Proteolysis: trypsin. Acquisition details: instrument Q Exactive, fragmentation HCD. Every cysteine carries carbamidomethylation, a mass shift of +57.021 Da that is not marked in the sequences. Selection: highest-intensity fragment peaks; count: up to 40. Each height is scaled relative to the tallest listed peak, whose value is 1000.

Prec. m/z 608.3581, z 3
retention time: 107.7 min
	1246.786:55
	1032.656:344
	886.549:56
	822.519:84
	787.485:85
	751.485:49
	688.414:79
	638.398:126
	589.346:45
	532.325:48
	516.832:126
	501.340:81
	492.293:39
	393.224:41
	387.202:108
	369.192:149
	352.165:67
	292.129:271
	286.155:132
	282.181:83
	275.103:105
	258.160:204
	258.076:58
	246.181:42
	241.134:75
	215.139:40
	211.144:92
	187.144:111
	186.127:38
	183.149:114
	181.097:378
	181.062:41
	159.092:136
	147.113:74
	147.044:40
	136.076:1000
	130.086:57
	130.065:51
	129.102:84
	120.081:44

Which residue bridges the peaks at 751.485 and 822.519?
Gap of 71.034 observed, consistent with residue mass 71.037 for alanine (A).

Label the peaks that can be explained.
147.113 y1 +K, 246.181 y2 +V, 501.340 y5 +GVV, 638.398 y6 +H, 751.485 y7 +I, 822.519 y8 +A, 1032.656 y10 +PL, 516.832 y10^2, 1246.786 y12 +TI, 292.129 b2 +YQ, 129.102 y1-H2O, 130.086 y1-NH3, 275.103 b2-NH3, 183.149 int. IP-CO, 187.144 int. TI-CO, 211.144 int. IP, 215.139 int. TI, 258.160 int. WV-CO, 282.181 int. PLA, 286.155 int. WV, 369.192 int. WVT-H2O, 387.202 int. WVT, 393.224 int. HGVV, 532.325 int. PLAIH, 589.346 int. PLAIHG, 136.076 immonium Y, 159.092 immonium W

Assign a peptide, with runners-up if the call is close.
YQWVTIPLAIHGVVVK
Confidence in the match: very high, 99%